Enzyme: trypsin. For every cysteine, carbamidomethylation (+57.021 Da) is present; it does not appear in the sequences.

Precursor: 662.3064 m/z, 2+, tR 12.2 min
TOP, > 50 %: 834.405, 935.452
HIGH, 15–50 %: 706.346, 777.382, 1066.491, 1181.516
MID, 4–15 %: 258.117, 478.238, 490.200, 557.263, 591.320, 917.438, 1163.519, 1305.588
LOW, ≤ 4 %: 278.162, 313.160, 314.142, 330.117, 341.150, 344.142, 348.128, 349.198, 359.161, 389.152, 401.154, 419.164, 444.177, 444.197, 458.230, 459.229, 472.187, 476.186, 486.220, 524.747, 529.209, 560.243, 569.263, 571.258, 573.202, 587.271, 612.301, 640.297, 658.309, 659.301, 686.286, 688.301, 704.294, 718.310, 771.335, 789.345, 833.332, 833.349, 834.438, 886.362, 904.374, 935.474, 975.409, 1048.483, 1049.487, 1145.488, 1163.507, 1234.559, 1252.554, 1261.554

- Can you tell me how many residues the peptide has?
  Length: 13 residues.

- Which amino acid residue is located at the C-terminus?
  K, that is, lysine.

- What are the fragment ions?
  y4 478.238, y5 591.320, y6 706.346, y7 777.382, y8 834.405, y9 935.452, y10 1066.491, y11 1181.516, y12 1252.554, b4 389.152, b5 490.200, b10 975.409, y9-18 917.438, y9-18^2 459.229, y10-18 1048.483, y10-18^2 524.747, y11-18 1163.507, y12-18 1234.559, b5-18 472.187, b6-18 529.209, y10-18 iso1 1049.487

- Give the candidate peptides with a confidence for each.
  AADMTGADIEAMK, probability 99%